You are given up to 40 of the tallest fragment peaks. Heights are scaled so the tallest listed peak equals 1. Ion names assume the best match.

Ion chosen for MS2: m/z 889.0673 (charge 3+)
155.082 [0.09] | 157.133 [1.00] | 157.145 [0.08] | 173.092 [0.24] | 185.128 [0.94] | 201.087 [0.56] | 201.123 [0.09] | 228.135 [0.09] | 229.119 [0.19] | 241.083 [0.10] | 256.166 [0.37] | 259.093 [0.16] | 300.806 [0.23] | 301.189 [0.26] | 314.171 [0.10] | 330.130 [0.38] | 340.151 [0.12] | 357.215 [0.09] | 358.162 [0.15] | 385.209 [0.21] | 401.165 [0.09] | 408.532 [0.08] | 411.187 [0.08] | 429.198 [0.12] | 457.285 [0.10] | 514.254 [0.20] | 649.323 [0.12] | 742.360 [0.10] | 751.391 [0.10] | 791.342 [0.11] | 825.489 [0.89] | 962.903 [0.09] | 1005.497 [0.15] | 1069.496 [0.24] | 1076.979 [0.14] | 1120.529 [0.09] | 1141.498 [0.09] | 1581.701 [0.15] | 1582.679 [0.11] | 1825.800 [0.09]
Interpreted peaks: 155.082 -> internal GP | 157.133 -> a2 | 173.092 -> internal AE-CO | 185.128 -> b2 | 201.087 -> internal AE | 201.123 -> internal EV-CO | 228.135 -> internal VQ | 229.119 -> internal EV | 241.083 -> internal EE-H2O | 256.166 -> b3 | 259.093 -> internal EE | 301.189 -> y3 | 314.171 -> internal LAE | 330.130 -> internal AEE | 340.151 -> internal EEV-H2O | 357.215 -> a4 | 358.162 -> internal EEV | 385.209 -> b4 | 429.198 -> internal AEEV | 457.285 -> y4 | 514.254 -> b5 | 742.360 -> b7 | 751.391 -> y6 | 791.342 -> y14^2+ | 1005.497 -> y9-CH4SO | 1069.496 -> y9 | 1120.529 -> y10-CH4SO | 1581.701 -> y14
Plausible peptides:
#1 ALAEEVEVQDGPNEDGNM[Oxidation]FM[Oxidation]RPGK: good
Elemental formula: C110H173N31O42S2; From protein: Cytochrome c-1 (Cyc1, D3ZFQ8)

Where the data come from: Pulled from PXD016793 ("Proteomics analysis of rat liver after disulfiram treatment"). The origin of the sample is Rattus norvegicus. Sample details: strain: Sprague-Dawley; material: liver; treatment: disulfiram; dose: 100 mg/kg body weight; medium: standard diet; time: 12 weeks. Enzyme used for proteolysis: trypsin. Spectra were acquired by HCD fragmentation; the instrument was Q Exactive.